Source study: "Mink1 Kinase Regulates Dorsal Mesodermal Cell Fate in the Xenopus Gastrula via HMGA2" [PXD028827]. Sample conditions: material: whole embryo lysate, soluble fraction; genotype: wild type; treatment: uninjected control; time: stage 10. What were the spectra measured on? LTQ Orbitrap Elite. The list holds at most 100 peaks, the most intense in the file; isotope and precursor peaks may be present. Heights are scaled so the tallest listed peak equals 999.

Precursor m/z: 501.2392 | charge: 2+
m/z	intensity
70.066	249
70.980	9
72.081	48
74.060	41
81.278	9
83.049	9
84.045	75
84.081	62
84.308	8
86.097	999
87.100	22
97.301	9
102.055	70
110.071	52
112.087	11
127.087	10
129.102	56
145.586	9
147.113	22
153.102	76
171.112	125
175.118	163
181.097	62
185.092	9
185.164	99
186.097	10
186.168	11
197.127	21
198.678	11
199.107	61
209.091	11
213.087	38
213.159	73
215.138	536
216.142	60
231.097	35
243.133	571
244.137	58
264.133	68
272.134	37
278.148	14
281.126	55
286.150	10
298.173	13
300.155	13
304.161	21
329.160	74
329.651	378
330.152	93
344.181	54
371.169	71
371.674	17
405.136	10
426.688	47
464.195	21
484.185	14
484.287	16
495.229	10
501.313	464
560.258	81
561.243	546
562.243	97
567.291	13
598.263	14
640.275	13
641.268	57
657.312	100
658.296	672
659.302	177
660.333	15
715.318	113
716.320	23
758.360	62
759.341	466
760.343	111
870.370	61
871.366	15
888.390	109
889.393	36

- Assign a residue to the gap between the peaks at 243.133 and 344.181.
  Gap: 101.048 | Match: threonine (T) | Residue mass: 101.048

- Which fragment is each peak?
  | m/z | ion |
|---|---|
| 70.066 | Imm-P |
| 74.060 | Imm-T |
| 84.045 | Imm-E-H2O |
| 86.097 | Imm-L/I |
| 87.100 | Imm-L/I isotope |
| 102.055 | Imm-E |
| 112.087 | Imm-R-NH3 |
| 171.112 | int TP-CO |
| 175.118 | y1 |
| 181.097 | int TP-H2O |
| 199.107 | int TP |
| 213.087 | int ET-H2O |
| 215.138 | a2 |
| 216.142 | a2 isotope |
| 231.097 | int ET |
| 243.133 | b2 |
| 244.137 | b2 isotope |
| 281.126 | y4 2+ |
| 286.150 | y2-H2O |
| 304.161 | y2 |
| 329.651 | y5 2+ |
| 330.152 | y5 2+ isotope |
| 344.181 | b3 |
| 371.169 | y6-H2O 2+ |
| 371.674 | y6-H2O 2+ isotope |
| 464.195 | y3 |
| 484.185 | int PPC(+57.02)Q(+0.98) |
| 561.243 | y4 |
| 562.243 | y4 isotope |
| 641.268 | y5-NH3 |
| 658.296 | y5 |
| 659.302 | y5 isotope |
| 759.341 | y6 |
| 760.343 | y6 isotope |
| 870.370 | y7-H2O |
| 871.366 | y7-H2O isotope |
| 888.390 | y7 |
| 889.393 | y7 isotope |

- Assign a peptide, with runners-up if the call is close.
  IETPPC(+57.02)Q(+0.98)R 99%

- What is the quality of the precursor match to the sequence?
  The calculated m/z is 501.2397, so the error is -0.9 ppm.

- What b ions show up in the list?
  b2 and b3.

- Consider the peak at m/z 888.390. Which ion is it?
  m/z 888.390 corresponds to y7, i.e. the last 7 residues (ETPPCQR), charge 1+.